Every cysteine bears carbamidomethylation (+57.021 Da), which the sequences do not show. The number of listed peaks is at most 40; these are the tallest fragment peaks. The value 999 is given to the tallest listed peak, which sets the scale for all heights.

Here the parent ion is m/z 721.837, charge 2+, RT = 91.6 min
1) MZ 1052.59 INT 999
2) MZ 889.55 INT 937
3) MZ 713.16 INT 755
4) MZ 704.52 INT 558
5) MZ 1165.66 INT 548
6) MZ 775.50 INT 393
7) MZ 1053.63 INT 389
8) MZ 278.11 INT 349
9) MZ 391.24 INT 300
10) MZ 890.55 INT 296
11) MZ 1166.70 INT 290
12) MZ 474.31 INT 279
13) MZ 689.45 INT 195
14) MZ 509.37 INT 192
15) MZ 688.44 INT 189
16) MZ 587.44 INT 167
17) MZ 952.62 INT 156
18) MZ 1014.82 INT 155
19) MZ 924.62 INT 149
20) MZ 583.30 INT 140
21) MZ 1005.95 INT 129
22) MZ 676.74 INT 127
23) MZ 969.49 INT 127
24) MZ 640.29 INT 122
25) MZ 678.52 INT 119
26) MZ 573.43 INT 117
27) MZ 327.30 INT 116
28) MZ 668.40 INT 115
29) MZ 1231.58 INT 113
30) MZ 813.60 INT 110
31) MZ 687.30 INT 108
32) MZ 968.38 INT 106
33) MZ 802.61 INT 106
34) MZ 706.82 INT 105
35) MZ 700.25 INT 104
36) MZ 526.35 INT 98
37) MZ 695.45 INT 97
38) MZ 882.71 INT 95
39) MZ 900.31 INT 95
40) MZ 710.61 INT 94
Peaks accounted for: 278.11 b2; 327.30 y3; 391.24 b3; 474.31 y4; 526.35 a4; 573.43 y5; 583.30 y10^2; 668.40 b5; 688.44 y6; 713.16 parent-18^2; 775.50 y7; 889.55 y8; 890.55 y8+i; 969.49 b8; 1052.59 y9; 1053.63 y9+i; 1165.66 y10; 1166.70 y10+i; 1231.58 b10
Leading candidate: YNLYNSDVFDGK[Label:13C(6)15N(2)]
Probability: 99%
Could also be: nothing close
Matched intensity: 68%; Bonds covered: 9 of 11; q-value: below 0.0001; Source protein: Enterotoxin type A (sea, A0A0H3KHN8); Taxon: Staphylococcus aureus; Residues the ladder does not order: Y1-N2, G11-K12

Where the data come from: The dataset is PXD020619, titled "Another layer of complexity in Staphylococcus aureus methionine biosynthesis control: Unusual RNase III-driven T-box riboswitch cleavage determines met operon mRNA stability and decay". Origin (species): Staphylococcus aureus subsp. aureus str. Newman. Glass-bead lysis, TCEP reduction, iodoacetamide alkylation, tryptic in-solution digest, C18 ZipTip desalting; nanoLC (20 cm C18, 180 min acetonitrile gradient) on Orbitrap Elite/Velos Pro, full scan at 60,000 resolution, top-20 CID MS/MS in ion trap. Protein cleavage by trypsin. The fragmentation method was CID. Fragment masses are of low resolution, good to about 0.5 m/z.